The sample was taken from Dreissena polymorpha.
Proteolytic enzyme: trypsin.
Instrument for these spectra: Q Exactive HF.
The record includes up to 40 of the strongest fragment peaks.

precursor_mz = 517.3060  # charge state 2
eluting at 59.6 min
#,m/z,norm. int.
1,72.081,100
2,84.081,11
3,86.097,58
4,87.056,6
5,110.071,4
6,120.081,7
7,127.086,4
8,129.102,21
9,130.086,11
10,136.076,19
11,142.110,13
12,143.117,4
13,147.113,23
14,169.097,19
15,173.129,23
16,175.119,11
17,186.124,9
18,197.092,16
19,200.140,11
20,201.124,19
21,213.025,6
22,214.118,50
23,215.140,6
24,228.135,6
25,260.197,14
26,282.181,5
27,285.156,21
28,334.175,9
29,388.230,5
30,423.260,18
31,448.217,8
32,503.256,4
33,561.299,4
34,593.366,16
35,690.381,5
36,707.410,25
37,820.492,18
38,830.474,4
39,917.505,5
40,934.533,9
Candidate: VNINGLYLK - probable; else VNINGIYLK - unlikely
PTMs: none
Theoretical neutral mass: 1032.5968 Da
Backbone bonds with an ion: 7 of 8
Peptide ends: one end was not made by the enzyme
Order taken from the database: G5-L6
Matched peaks for the first candidate:
| m/z | ion |
|---|---|
| 72.081 | immonium V |
| 84.081 | immonium K-17 |
| 86.097 | immonium L/I |
| 87.056 | immonium N |
| 129.102 | y1-18 |
| 130.086 | y1-17 |
| 136.076 | immonium Y |
| 147.113 | y1 |
| 186.124 | a2 |
| 197.092 | b2-17 |
| 200.140 | int(NI-28) |
| 214.118 | b2 |
| 228.135 | int(NI) |
| 260.197 | y2 |
| 285.156 | int(ING) |
| 334.175 | int(GLY) |
| 423.260 | y3 |
| 448.217 | int(NGLY) |
| 593.366 | y5 |
| 690.381 | y6-17 |
| 707.410 | y6 |
| 820.492 | y7 |
| 917.505 | y8-17 |
| 934.533 | y8 |